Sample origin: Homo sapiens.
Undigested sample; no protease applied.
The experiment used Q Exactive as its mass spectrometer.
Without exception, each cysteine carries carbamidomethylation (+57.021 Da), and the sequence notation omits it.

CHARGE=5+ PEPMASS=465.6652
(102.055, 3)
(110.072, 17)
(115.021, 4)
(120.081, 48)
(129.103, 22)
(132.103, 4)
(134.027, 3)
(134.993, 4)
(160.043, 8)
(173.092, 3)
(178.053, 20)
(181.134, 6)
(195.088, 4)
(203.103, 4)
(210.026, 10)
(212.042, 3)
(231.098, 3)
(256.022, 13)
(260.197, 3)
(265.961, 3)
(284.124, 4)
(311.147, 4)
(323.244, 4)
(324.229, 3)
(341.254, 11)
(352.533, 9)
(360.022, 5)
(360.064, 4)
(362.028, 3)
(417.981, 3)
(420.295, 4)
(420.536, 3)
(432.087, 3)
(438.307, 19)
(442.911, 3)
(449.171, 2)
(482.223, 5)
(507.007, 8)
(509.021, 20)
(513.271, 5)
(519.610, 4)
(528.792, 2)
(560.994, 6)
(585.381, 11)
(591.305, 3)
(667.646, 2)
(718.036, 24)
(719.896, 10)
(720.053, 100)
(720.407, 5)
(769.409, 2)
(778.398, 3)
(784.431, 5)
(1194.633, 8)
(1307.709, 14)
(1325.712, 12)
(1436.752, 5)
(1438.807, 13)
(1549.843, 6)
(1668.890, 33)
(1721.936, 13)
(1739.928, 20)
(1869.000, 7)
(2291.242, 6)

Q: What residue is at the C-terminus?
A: It is leucine or isoleucine (L/I).

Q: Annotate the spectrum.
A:
| m/z | ion |
|---|---|
| 102.055 | imm E |
| 110.072 | imm H |
| 120.081 | imm F |
| 132.103 | y1 |
| 173.092 | int. AT |
| 203.103 | int. TE-CO |
| 231.098 | int. TE |
| 260.197 | y2 |
| 323.244 | b3-H2O |
| 324.229 | b3-NH3 |
| 341.254 | b3 |
| 420.295 | b4-H2O |
| 438.307 | b4 |
| 585.381 | b5 |
| 591.305 | y5 |
| 719.896 | y12^2+ |
| 784.431 | y13^2+ |
| 1307.709 | y11-H2O |
| 1325.712 | y11 |
| 1438.807 | y12 |
| 1549.843 | y13-H2O |
| 1668.890 | y14 |
| 1721.936 | y15-H2O |
| 1739.928 | y15 |
| 1869.000 | y16-H2O |

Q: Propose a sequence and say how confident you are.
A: KLVPFATELHERLAKDSEKL (very high)